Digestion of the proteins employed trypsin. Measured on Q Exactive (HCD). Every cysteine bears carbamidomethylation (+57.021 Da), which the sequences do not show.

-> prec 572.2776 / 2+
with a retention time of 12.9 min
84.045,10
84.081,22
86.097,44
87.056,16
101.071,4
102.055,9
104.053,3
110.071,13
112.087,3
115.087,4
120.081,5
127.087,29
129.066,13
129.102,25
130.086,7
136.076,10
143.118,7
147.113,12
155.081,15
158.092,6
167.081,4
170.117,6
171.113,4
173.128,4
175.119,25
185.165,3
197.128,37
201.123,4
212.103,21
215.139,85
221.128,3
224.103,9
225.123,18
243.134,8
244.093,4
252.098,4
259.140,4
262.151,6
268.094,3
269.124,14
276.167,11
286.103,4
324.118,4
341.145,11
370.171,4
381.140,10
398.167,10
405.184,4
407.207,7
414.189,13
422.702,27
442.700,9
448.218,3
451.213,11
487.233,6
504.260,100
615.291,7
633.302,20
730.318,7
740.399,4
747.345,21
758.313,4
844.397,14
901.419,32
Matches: {"EIGPNEPMTR": 0.99}
Modifications: none
Theoretical neutral mass: 1142.5390 Da
Cleavages seen: 8 of 9
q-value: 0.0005
Measured neutral mass: 1142.541 Da
Ion assignments: 504.26 [y4], 215.14 [a2], 86.10 [imm L/I], 901.42 [y8], 127.09 [internal GP-CO], 422.70 [y7++], 175.12 [y1], 212.10 [internal PN], 747.35 [y6], 633.30 [y5], 225.12 [b2-H2O], 87.06 [imm N], 155.08 [internal GP], 269.12 [internal GPN], 844.40 [y7], 414.19 [y7-NH3++], 341.15 [internal PNE], 451.21 [y8++], 276.17 [y2], 84.05 [imm E-H2O], 398.17 [internal GPNE], 102.06 [a1], 442.70 [y8-NH3++], 243.13 [b2], 407.21 [y3], 143.12 [internal IG-CO], 730.32 [y6-NH3], 615.29 [y5-H2O], 158.09 [y1-NH3], 487.23 [y4-NH3], 244.09 [internal NE], 259.14 [y2-NH3], 171.11 [internal IG], 104.05 [imm M], 112.09 [imm R-NH3]